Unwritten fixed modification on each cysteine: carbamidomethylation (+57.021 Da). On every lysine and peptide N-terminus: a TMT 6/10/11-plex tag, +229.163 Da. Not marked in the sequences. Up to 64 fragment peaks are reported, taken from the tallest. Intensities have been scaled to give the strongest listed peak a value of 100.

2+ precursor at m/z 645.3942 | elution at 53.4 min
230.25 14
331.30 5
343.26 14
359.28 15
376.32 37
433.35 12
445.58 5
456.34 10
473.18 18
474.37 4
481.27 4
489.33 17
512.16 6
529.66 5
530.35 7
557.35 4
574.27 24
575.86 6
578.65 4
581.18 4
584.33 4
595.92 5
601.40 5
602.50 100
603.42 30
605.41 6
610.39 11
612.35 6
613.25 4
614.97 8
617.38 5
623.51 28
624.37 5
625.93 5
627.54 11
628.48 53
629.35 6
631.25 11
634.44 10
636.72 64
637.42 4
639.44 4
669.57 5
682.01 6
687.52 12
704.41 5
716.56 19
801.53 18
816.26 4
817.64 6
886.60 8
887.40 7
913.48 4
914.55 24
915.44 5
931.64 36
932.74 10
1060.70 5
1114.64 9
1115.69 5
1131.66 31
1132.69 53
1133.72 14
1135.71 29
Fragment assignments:
376.32 y1
489.33 y2
603.42 y3
716.56 y4
817.64 y5
931.64 y6
359.28 b1
473.18 b2
574.27 b3
687.52 b4
801.53 b5
914.55 b6
456.34 b2-NH3
557.35 b3-NH3
331.30 a1
886.60 a6
636.72 precursor-H2O++
474.37 b2 13C
915.44 b6 13C
932.74 y6 13C
Proposed peptide: ENTLNIK
Certainty: 0.99
PTMs: only the fixed ones | Chemical formula: C51[13C]8H102N12[15N]2O17 | Theoretical neutral mass: 1288.7756 Da | Precursor mass error: -1.4 ppm | Matched intensity: 40% | Bonds covered: 6 of 6 | Protein: Putative pre-mRNA-splicing factor ATP-dependent RNA helicase DHX32 (DHX32, Q7L7V1) | Residues: 611-617 | Neutral mass: 1288.774 Da | Residues the ladder does not order: none

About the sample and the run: The sample originates from Homo sapiens. Sample details: fraction: 2. Peptides were produced with trypsin as the protease. Tandem mass spectra were obtained on Orbitrap Fusion Lumos by means of CID fragmentation. MS2 resolution: low (0.5 m/z tolerance).